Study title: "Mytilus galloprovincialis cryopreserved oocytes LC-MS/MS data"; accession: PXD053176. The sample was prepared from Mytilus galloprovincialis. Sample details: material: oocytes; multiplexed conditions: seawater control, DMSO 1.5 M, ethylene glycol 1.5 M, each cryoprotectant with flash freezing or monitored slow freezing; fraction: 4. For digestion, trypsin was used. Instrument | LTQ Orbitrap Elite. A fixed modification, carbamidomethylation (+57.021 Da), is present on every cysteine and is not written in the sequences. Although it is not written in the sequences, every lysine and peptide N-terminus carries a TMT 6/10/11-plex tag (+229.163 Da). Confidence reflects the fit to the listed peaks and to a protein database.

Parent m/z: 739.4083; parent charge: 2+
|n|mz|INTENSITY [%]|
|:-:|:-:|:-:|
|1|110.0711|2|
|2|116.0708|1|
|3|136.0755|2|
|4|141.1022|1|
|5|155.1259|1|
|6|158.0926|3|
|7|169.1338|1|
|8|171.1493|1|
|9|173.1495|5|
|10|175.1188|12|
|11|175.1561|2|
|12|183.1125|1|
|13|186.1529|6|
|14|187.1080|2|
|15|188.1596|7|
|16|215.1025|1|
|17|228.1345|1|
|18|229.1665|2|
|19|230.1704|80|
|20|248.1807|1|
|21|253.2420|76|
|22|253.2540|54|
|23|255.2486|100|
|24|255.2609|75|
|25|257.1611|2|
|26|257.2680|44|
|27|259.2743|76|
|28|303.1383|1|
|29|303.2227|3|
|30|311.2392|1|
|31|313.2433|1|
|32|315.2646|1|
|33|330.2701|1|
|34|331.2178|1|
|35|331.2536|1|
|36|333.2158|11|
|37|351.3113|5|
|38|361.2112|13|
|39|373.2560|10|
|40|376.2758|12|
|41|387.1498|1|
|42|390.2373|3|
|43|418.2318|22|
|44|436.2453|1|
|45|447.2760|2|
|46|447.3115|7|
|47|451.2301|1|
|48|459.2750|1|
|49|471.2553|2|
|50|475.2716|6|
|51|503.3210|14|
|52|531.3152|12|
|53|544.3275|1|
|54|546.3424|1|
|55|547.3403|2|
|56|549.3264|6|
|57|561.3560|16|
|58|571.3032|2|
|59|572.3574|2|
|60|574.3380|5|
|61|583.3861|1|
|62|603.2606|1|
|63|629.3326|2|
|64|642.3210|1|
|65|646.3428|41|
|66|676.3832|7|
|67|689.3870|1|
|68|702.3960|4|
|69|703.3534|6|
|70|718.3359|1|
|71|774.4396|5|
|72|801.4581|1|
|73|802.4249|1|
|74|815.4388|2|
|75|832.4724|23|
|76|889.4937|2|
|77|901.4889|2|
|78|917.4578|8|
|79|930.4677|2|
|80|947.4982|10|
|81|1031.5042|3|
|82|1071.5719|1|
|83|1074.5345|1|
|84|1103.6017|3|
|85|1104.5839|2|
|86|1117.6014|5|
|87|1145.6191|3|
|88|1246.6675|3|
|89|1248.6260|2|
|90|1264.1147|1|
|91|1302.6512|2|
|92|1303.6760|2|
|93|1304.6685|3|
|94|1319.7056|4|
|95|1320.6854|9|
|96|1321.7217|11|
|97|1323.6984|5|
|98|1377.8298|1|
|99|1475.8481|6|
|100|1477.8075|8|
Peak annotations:
m/z 230.1704: cleaved tag
m/z 646.3428: b4
m/z 832.4724: y6
m/z 418.2318: b2
m/z 561.3560: y3
m/z 503.3210: a3
m/z 361.2112: b1
m/z 376.2758: y1
m/z 531.3152: b3
m/z 333.2158: a1
m/z 947.4982: y7
m/z 1477.8075: parent
m/z 917.4578: b7
m/z 447.3115: y2
m/z 676.3832: y4
m/z 774.4396: a6
m/z 1117.6014: y9
m/z 1031.5042: b8
m/z 390.2373: a2
m/z 930.4677: y7-NH3
m/z 815.4388: y6-NH3
m/z 387.1498: int N(deam)GVD
m/z 802.4249: b6
m/z 544.3275: y3-NH3
Leading candidate: MGLN(deam)GVDNAK (0.99)
PTMs: deamidation on N4 | Monoisotopic mass: 1476.8012 Da | Precursor error: +0.6 ppm | Intensity explained: 33% | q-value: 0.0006